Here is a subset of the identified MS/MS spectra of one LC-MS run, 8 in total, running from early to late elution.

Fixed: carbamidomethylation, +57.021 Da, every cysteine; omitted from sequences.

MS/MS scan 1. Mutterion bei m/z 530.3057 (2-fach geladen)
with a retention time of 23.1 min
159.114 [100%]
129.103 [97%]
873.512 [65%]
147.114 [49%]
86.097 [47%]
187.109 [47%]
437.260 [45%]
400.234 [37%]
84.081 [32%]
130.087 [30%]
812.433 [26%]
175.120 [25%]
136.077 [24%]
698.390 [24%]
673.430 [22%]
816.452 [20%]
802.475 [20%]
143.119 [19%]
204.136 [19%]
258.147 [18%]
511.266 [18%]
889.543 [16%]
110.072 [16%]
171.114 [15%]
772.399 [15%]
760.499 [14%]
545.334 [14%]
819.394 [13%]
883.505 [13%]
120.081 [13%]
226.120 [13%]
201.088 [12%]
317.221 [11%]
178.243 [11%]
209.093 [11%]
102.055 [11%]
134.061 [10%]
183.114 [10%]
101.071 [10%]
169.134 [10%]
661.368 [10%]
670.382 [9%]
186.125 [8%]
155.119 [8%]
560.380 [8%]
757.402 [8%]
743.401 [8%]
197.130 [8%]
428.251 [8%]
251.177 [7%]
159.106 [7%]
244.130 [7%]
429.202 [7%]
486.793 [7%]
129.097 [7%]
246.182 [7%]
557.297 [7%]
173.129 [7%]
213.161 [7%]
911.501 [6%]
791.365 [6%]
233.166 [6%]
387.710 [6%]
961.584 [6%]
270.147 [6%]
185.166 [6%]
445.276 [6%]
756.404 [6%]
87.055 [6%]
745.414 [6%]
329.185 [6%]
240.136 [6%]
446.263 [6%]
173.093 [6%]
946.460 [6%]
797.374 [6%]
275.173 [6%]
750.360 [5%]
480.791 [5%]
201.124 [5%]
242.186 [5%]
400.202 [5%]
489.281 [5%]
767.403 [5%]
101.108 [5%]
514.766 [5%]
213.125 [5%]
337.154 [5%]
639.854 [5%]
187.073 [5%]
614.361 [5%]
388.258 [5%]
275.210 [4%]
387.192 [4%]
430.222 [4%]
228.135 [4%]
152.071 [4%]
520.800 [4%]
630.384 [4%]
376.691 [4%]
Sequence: SVAEKVELGK
Probability correct: 99%
PTMs: none | Formula: C46H82N12O16 | Mass error: -0.3 ppm | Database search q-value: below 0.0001
Ions assigned: y1 +K (147.114), y2 +G (204.136), y3 +L (317.221), y4 +E (446.263), y5 +V (545.334), y6 +K (673.430), y7 +E (802.475), y8 +A (873.512), y8++ (437.260), y9++ +V (486.793), b2 +SV (187.109), b3 +A (258.147), b4 +E (387.192), b6 +KV (614.361), b7 +E (743.401), y1-H2O (129.103), y1-NH3 (130.087), y2-H2O (186.125), y4-H2O (428.251), b3-H2O (240.136), a2 (159.114), internal-AEK (329.185), immonium K-NH3 (84.081), immonium L/I (86.097), immonium K (101.108), immonium E (102.055)
Likely interfering peptide: DKADELIQK, 2+, precursor 530.29. Ions: b2 (244.130), y2 (275.173), y3 (388.258), y5 (630.384), y6 (745.414), y7 (816.452)

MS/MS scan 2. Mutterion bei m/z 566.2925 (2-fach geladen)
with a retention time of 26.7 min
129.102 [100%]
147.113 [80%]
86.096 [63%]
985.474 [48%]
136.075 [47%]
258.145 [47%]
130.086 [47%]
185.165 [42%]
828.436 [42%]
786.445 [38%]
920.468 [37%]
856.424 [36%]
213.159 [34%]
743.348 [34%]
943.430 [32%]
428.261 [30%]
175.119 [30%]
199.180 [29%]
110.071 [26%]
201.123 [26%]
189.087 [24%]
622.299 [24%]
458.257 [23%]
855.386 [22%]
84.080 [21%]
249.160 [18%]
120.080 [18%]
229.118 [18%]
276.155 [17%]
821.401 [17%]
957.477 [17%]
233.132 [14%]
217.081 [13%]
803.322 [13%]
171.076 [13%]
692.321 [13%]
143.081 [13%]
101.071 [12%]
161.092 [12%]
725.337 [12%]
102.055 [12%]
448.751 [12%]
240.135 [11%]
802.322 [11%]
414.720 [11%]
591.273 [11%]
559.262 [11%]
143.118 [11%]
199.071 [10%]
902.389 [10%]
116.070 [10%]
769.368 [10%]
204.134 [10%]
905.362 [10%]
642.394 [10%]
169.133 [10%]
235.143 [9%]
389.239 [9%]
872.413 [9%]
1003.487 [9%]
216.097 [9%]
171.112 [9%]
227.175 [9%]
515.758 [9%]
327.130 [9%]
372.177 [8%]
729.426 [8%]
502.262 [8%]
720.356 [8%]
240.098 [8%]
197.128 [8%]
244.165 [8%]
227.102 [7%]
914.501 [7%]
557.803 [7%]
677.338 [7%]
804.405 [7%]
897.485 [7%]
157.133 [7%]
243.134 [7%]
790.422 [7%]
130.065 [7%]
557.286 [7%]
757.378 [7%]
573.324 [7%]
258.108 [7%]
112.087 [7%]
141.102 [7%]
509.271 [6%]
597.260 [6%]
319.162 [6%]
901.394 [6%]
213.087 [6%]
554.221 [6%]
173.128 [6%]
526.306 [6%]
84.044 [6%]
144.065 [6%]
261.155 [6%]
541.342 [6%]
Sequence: TDRWPSIEK
Probability correct: 99%
PTMs: none | Formula: C50H78N14O16 | Mass error: -1.4 ppm | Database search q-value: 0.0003
Ions assigned: y1 +K (147.113), y2 +E (276.155), y3 +I (389.239), y5 +PS (573.324), y7++ +RW (458.257), b2 +TD (217.081), b4 +RW (559.262), b6 +PS (743.348), b6++ (372.177), b7 +I (856.424), b8 +E (985.474), y1-H2O (129.102), y1-NH3 (130.086), y2-H2O (258.145), y7-H2O (897.485), b2-H2O (199.071), b6-H2O (725.337), a2 (189.087), a7 (828.436), a8 (957.477), p-H2O++ (557.286), immonium E-H2O (84.044), immonium K-NH3 (84.080), immonium L/I (86.096), immonium E (102.055), immonium R-NH3 (112.087)
Likely interfering peptide: DTQGSTLPVGR, 2+, precursor 565.79. Ions: y1 (175.119), y4 (428.261), y5 (541.342), y6 (642.394), y7 (729.426), y8 (786.445), y9 (914.501)

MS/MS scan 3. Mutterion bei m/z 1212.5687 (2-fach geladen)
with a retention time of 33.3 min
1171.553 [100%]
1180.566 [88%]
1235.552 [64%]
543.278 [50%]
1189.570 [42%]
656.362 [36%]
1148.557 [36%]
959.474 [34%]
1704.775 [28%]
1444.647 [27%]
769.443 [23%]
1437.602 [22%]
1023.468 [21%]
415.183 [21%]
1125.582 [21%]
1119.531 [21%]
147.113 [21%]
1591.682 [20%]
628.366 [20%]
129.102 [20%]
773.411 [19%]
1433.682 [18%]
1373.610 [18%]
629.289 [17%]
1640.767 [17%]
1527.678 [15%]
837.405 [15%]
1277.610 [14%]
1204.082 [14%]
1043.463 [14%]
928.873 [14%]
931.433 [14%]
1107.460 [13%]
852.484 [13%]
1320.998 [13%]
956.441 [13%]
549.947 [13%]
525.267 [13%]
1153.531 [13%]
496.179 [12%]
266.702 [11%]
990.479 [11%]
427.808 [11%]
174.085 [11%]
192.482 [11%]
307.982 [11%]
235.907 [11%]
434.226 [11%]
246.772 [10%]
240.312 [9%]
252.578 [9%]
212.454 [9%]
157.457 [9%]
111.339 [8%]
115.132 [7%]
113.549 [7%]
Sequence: KLDADILM[Oxidation]ASDPDADRVGM[Oxidation]ACK
Probability correct: 90%
PTMs: oxidation on M8 and oxidation on M19 | Formula: C98H166N28O37S3 | Mass error: +4.0 ppm | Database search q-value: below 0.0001
Ions assigned: y1 +K (147.113), y7 (837.405), y9 +AD (1023.468), y11 +PD (1235.552), y13 +SD (1437.602), b5 (543.278), b6 +I (656.362), b7 +L (769.443), b11 (1189.570), y1-H2O (129.102), y7-CH4SO (773.411), y9-CH4SO (959.474), y13-CH4SO (1373.610), y14-CH4SO (1444.647), y15-CH4SO (1591.682), y16-CH4SO (1704.775), b5-H2O (525.267), b8-CH4SO (852.484), b11-CH4SO (1125.582), b11-H2O (1171.553), a6 (628.366), p-CH4SO++ (1180.566), internal-LDAD (415.183)
Likely interfering peptide: DIREDQGAAYSVGASGGLNQTADK, 2+, precursor 1212.07. Ions: y4 (434.226), b5 (629.289), b9 (956.441), y10 (990.479)

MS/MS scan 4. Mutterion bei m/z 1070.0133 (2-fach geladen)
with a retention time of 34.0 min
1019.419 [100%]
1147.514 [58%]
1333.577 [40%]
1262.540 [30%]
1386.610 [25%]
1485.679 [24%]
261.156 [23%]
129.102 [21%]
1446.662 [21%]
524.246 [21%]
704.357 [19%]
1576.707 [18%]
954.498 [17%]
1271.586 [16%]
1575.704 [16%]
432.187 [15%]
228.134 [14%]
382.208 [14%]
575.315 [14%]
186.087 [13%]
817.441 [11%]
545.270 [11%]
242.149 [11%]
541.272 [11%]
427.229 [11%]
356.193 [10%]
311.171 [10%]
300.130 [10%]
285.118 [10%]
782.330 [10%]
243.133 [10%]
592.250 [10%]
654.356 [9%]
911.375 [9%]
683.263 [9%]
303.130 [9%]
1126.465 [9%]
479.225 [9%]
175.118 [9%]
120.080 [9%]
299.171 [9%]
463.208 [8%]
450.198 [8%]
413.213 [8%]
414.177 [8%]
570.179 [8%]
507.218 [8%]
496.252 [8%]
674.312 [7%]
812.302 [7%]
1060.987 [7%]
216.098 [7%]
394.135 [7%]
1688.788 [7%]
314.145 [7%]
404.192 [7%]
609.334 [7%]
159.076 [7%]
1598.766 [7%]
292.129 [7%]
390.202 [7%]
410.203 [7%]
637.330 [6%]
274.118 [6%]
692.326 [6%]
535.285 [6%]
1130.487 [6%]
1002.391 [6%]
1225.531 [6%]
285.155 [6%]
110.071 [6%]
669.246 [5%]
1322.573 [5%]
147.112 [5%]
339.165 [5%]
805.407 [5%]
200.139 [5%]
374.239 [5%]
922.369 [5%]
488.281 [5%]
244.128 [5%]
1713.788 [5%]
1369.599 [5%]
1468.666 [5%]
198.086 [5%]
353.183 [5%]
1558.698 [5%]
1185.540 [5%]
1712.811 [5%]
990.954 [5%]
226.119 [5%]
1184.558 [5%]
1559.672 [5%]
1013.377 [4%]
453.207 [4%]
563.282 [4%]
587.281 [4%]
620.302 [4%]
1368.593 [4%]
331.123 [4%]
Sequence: AGINANLVDSDDHIESNINK
Probability correct: 90%
PTMs: none | Formula: C88H143N27O35 | Mass error: -5.6 ppm | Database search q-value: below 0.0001
Ions assigned: y1 +K (147.112), y2 +N (261.156), y3 +I (374.239), y4 +N (488.281), y5 +S (575.315), y6 +E (704.357), y7 +I (817.441), y8 +H (954.498), y10 +DD (1184.558), y11 +S (1271.586), y12 +D (1386.610), y13 +V (1485.679), y14 +L (1598.766), y15 +N (1712.811), b3 +AGI (242.149), b4 +N (356.193), b5 +A (427.229), b6 +N (541.272), b7 +L (654.356), b12 (1185.540), y1-H2O (129.102), y2-NH3 (244.128), y12-H2O (1368.593), y13-NH3 (1468.666), b4-NH3 (339.165), b5-NH3 (410.203), b6-NH3 (524.246), b7-NH3 (637.330), internal-GIN (285.155), internal-INA (299.171), internal-NAN (300.130), internal-ESN (331.123), internal-INAN (413.213), immonium H (110.071), y12-H2O 13C (1369.599)
Likely interfering peptide: SAGSFLELADKPNSEECQR, 2+, precursor 1069.49. Ions: b2 (159.076), y1 (175.118), b3 (216.098), b4 (303.130), b5 (450.198), y3 (463.208), b6 (563.282), y4 (592.250), b7 (692.326), b8 (805.407), y7 (922.369), y8 (1019.419), y9 (1147.514), y10 (1262.540), y11 (1333.577), y12 (1446.662), y13 (1575.704), y14 (1688.788)

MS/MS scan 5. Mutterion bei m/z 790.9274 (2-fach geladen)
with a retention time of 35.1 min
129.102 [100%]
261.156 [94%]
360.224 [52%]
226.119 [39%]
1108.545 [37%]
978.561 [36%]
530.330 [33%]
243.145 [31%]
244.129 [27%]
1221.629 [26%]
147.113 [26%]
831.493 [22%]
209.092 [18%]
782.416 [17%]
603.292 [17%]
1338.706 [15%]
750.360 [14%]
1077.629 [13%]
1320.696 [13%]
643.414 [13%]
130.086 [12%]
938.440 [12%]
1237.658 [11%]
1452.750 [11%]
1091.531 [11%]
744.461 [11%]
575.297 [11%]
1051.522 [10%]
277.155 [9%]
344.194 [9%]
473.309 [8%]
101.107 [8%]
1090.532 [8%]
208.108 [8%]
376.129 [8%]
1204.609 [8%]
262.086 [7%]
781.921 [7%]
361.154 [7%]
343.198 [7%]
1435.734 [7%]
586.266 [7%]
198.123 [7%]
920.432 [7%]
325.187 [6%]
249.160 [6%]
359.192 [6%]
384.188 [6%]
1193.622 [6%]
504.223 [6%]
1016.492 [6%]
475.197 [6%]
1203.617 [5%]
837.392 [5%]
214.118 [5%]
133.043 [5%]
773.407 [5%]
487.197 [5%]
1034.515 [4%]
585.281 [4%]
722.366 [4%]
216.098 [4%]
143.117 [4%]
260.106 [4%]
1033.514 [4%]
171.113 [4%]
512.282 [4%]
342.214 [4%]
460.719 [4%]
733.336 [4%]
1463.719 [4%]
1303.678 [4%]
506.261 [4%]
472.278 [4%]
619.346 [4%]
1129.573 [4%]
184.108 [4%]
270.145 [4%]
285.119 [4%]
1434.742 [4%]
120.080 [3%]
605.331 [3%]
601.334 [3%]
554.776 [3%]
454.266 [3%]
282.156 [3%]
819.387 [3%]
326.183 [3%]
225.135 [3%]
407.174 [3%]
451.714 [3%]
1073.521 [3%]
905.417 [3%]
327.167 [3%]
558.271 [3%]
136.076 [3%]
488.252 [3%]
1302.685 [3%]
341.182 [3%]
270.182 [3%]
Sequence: KNTCVFSTLGIVNK
Probability correct: 99%
PTMs: only the fixed ones | Formula: C69H117N19O21S | Mass error: +0.7 ppm | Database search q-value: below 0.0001
Ions assigned: y1 +K (147.113), y2 +N (261.156), y3 +V (360.224), y4 +I (473.309), y5 +G (530.330), y6 +L (643.414), y7 +T (744.461), y8 +S (831.493), y9 +F (978.561), y10 +V (1077.629), y11 +C (1237.658), y12 +T (1338.706), y13 +N (1452.750), b2 +KN (243.145), b3 +T (344.194), b4 +C (504.223), b5 +V (603.292), b6 +F (750.360), b7 +S (837.392), b8 +T (938.440), b9 +L (1051.522), b10 +G (1108.545), b10++ (554.776), b11 +I (1221.629), b12 +V (1320.696), b13 +N (1434.742), y1-H2O (129.102), y1-NH3 (130.086), y2-NH3 (244.129), y3-H2O (342.214), y3-NH3 (343.198), y13-NH3 (1435.734), b2-H2O (225.135), b2-NH3 (226.119), b3-H2O (326.183), b3-NH3 (327.167), b4-NH3 (487.197), b5-H2O (585.281), b5-NH3 (586.266), b6-NH3 (733.336), b7-H2O (819.387), b8-H2O (920.432), b8-H2O++ (460.719), b9-H2O (1033.514), b10-H2O (1090.532), b11-H2O (1203.617), b11-NH3 (1204.609), b12-H2O (1302.685), b12-NH3 (1303.678), a1 (101.107), a5 (575.297), a6 (722.366), p-H2O++ (781.921), p-NH3++ (782.416), internal-LG-CO (143.117), internal-LG (171.113), internal-VN (214.118), internal-NT (216.098), internal-CV (260.106), internal-TC (262.086), internal-GIV (270.182), internal-STLG (359.192), internal-TCV (361.154), internal-NTC (376.129), internal-CVF (407.174), internal-NTCV (475.197), immonium F (120.080), immonium C(cam) (133.043), b9-H2O 13C (1034.515), b10-H2O 13C (1091.531)

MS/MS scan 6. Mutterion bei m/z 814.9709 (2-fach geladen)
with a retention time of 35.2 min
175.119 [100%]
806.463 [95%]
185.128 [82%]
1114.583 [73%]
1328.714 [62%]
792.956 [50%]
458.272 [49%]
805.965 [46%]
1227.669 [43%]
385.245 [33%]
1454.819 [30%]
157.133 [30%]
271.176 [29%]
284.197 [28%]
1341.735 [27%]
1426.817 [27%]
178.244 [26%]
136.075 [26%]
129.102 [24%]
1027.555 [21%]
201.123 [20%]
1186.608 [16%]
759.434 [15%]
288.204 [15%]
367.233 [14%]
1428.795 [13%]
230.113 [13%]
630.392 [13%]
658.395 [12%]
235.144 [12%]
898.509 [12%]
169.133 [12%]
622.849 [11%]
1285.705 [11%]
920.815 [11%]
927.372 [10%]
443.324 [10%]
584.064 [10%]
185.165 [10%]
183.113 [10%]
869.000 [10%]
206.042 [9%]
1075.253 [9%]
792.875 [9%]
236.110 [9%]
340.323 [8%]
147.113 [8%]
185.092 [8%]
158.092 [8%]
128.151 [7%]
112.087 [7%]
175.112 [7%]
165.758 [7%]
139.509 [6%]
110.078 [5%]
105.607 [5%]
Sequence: ALVTLSEREQTILR
Probability correct: 99%
PTMs: none | Formula: C70H125N21O23 | Mass error: +0.9 ppm | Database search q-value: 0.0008
Ions assigned: y1 +R (175.119), y2 +L (288.204), y5 +QTI (630.392), y6 +E (759.434), y7++ +R (458.272), y10++ +LSE (622.849), b2 +AL (185.128), b3 +V (284.197), b4 +T (385.245), b12 (1341.735), b13 +L (1454.819), y1-NH3 (158.092), y2-NH3 (271.176), y7-NH3 (898.509), y8-NH3 (1027.555), y9-NH3 (1114.583), y10-NH3 (1227.669), y11-NH3 (1328.714), b4-H2O (367.233), a2 (157.133), a13 (1426.817), p-H2O++ (805.965), p-NH3++ (806.463), internal-VT-H2O (183.113), internal-VT (201.123), internal-QT (230.113), immonium R-NH3 (112.087)

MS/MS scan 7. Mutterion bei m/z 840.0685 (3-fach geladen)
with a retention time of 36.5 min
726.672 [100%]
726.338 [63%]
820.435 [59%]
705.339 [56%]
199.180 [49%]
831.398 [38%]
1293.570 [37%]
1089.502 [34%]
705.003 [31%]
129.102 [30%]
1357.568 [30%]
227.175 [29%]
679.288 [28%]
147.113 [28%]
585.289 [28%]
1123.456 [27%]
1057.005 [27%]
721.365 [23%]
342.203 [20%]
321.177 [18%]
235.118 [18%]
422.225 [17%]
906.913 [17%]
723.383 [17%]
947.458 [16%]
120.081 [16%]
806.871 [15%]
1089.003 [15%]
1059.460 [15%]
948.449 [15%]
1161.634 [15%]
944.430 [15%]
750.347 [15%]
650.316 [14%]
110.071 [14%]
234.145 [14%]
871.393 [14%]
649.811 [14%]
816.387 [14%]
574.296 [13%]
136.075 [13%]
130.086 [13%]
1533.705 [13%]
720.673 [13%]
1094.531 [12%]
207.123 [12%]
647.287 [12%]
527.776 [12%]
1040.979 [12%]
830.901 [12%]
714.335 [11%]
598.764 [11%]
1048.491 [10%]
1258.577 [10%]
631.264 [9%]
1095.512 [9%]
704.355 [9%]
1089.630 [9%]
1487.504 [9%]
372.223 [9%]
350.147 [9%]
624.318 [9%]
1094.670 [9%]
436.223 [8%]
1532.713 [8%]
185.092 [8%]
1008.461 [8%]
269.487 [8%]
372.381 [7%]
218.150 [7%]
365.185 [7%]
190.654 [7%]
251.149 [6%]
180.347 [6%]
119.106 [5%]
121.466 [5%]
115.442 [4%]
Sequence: LLDPPLHEFVPHDEEGQEAM[Oxidation]AK
Probability correct: 90%
PTMs: oxidation on M20 | Formula: C111H168N28O37S | Mass error: -0.4 ppm | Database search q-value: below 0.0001
Ions assigned: y1 +K (147.113), y2 +A (218.150), y3 +M[Oxidation] (365.185), y4 +A (436.223), y7 +GQE (750.347), y10 +DEE (1123.456), y12 +PH (1357.568), y12++ (679.288), y19++ (1089.003), y19+++ (726.338), b2 +LL (227.175), b3 +D (342.203), b10 (1161.634), y1-H2O (129.102), y1-NH3 (130.086), y4-CH4SO (372.223), y9-CH4SO (944.430), y10-CH4SO (1059.460), y12-CH4SO (1293.570), y12-CH4SO++ (647.287), y19-CH4SO++ (1057.005), a2 (199.180), internal-PHD (350.147), internal-PPLHE (574.296), internal-PLHEF (624.318), internal-PPLHEF (721.365), internal-PLHEFV (723.383), immonium H (110.071), immonium F (120.081), y19+++ 13C (726.672), y19++ 13C (1089.502)

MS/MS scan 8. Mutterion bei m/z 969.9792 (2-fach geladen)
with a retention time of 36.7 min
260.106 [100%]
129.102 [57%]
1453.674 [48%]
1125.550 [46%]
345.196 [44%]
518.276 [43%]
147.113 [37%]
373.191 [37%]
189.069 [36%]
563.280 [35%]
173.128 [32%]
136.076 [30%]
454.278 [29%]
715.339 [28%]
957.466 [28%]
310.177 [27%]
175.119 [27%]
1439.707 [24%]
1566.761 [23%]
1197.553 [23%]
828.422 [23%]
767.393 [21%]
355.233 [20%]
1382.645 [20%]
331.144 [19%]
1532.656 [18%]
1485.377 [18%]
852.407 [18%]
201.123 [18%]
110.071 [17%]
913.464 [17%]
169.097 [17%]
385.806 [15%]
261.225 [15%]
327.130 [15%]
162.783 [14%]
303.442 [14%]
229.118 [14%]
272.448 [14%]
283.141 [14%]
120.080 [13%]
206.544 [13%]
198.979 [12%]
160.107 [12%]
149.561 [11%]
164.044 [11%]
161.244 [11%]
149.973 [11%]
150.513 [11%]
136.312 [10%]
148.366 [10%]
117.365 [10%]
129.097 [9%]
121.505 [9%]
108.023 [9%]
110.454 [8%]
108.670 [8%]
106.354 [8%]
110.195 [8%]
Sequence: MGAILADASKEDAENLYK
Probability correct: 90%
PTMs: none | Formula: C83H135N21O30S | Mass error: +1.8 ppm | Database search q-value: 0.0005
Ions assigned: y1 +K (147.113), y2 +Y (310.177), y7 (852.407), y12 (1382.645), y13 +A (1453.674), y14 +L (1566.761), b2 +MG (189.069), b3 +A (260.106), b4 +I (373.191), y1-H2O (129.102), a4 (345.196), internal-GAIL (355.233), immonium Y (136.076)

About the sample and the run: Taxon: Prevotella intermedia ATCC 25611 = DSM 20706. The sample: strain: ATCC 25611; medium: brain-heart infusion and tryptic soy broth with hemin, vitamin K and cysteine; time: 24 h growth. Protease used: trypsin. MS instrument: Orbitrap Fusion Lumos.